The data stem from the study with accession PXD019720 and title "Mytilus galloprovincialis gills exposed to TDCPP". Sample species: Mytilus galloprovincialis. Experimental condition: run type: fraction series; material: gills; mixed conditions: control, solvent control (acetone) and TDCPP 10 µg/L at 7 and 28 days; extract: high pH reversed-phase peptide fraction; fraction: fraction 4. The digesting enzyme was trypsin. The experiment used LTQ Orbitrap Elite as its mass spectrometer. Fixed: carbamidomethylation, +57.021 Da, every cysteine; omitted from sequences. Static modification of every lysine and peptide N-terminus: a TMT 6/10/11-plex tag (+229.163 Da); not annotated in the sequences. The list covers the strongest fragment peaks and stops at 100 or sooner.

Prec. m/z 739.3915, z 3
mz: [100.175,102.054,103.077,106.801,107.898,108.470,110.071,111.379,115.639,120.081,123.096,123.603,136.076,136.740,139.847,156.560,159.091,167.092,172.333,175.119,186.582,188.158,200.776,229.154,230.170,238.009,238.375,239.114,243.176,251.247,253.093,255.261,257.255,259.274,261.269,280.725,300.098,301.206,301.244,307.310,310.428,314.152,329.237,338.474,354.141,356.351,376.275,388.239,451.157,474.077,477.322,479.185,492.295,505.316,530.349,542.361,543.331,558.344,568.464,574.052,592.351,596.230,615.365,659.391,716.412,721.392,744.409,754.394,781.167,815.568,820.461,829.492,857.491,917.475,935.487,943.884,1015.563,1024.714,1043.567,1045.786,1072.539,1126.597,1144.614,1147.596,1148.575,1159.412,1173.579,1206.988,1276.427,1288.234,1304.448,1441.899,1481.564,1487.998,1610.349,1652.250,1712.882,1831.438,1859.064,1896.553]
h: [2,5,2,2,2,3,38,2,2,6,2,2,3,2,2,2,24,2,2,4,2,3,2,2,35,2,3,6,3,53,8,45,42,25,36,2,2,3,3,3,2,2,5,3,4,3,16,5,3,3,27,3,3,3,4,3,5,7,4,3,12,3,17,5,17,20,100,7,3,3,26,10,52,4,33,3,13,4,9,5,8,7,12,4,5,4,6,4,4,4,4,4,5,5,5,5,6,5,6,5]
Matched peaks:
imm E	102.054
imm H	110.071
imm W	159.091
tag ion	230.170
int(TH)	239.114
int(HD)	253.093
b1+	301.206
int(THD)	354.141
y1+	376.275
b2+	388.239
y2+	477.322
a4+	530.349
b4+	558.344
y3+	592.351
b5+	615.365
a6+	716.412
y4+	721.392
b6+	744.409
y5+	820.461
a7+	829.492
b7+	857.491
y6-H2O+	917.475
y6+	935.487
b8+	1043.567
y7+	1072.539
b9-H2O+	1126.597
b9+	1144.614
Proposed peptide: ASGLGEIWTHDVEDTK
Confidence in the match: very strong
Modified residues: only the fixed ones | Monoisotopic mass: 2215.1527 Da | Error: +0.0 ppm | Intensity explained: 53% | Source protein: Uncharacterized protein (MGAL_10B030467, A0A8B6CKW7) | Location: 19-34 | Organism: Mytilus galloprovincialis | Measured neutral mass: 2215.153 Da | Stretches of unproven order: G3-L4